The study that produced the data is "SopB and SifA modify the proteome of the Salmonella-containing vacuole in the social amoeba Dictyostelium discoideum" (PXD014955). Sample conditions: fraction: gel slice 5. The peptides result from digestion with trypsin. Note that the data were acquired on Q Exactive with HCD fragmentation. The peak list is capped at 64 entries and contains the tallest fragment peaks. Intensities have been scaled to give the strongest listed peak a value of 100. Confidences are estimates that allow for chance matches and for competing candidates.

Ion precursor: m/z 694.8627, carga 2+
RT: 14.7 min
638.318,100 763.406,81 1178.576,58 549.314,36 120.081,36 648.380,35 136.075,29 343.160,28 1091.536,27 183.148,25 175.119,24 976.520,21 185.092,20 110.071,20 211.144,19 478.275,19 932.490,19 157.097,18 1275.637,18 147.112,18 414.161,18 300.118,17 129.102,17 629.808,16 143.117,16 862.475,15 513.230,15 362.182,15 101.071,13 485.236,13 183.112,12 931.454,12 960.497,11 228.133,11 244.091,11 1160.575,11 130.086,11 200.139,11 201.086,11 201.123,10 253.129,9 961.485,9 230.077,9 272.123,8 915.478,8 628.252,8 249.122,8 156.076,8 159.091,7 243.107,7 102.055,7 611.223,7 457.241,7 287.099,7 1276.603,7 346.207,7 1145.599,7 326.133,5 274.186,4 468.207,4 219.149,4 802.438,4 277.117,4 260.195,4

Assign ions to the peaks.
120.081 immonium F, 157.097 internal PS-CO, 175.119 y1, 183.148 a2, 185.092 internal PS, 211.144 b2, 228.133 internal VAG, 230.077 internal DN, 274.186 y2, 300.118 internal PSD, 343.160 internal DVAG, 414.161 internal PSDN, 478.275 y4, 513.230 internal PSDNV, 549.314 y5, 628.252 internal PSDNVD, 629.808 y12-NH3++, 638.318 y12++, 648.380 y6, 763.406 y7, 862.475 y8, 976.520 y9, 1091.536 y10, 1160.575 y11-H2O, 1178.576 y11, 1275.637 y12

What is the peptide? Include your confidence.
1. IPSDNVDVAGFVR [very strong, 99%]

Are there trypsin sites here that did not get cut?
None present.

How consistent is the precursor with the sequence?
The theoretical m/z is 694.8621, which gives an error of +0.9 ppm.

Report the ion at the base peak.
The peak at m/z 638.318 is the ion y12++, which here means the last 12 residues (PSDNVDVAGFVR), charge 2+.